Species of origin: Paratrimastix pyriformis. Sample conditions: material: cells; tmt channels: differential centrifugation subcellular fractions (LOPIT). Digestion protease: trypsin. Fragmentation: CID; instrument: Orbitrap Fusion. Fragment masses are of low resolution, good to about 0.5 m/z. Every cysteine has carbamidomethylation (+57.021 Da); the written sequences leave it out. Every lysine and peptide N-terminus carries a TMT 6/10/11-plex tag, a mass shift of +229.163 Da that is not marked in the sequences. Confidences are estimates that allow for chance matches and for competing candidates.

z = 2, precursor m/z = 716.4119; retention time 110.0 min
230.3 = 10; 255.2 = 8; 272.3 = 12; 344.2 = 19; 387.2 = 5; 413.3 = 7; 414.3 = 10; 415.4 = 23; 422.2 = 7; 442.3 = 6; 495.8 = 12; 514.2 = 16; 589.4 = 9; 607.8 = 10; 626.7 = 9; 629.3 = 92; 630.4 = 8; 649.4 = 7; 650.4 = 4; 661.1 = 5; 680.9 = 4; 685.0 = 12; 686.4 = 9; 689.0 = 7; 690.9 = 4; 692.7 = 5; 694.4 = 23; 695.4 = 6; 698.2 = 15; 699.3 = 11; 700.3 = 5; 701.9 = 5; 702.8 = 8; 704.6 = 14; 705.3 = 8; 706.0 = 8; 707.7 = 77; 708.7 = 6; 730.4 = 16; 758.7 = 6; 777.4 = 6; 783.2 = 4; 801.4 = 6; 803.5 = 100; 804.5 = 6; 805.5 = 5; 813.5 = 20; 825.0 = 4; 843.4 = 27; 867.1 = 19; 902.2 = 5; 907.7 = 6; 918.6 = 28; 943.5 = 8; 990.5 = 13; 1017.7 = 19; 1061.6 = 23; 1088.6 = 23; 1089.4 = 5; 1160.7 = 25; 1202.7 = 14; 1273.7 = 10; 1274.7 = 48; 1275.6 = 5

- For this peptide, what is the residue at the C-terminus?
  R, arginine.

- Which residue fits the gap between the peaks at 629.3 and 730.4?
  Delta = 101.1; match: threonine (T) (residue mass 101.0).

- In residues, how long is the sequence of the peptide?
  A total of 11 residues.

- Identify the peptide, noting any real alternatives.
  NAVDTIFAVPR
Confidence in the match: near certain

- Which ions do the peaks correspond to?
  y2-NH3 255.2; y2 272.3; b1 344.2; a2 387.2; b2 415.4; y4 442.3; b3 514.2; y5 589.4; b4 629.3; b4+i 630.4; parent-H2O²⁺ 707.7; b5 730.4; y7 803.5; y7+i 804.5; b6 843.4; y8 918.6; b7 990.5; y9 1017.7; b8 1061.6; y10 1088.6; y10+i 1089.4; b9 1160.7

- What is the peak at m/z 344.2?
  The peak at m/z 344.2 is assigned to b1, which represents the first residue (N), charge 1+.

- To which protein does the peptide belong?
  Flagellar associated protein (PAPYR_10843, A0ABQ8U541), residues 101 to 111.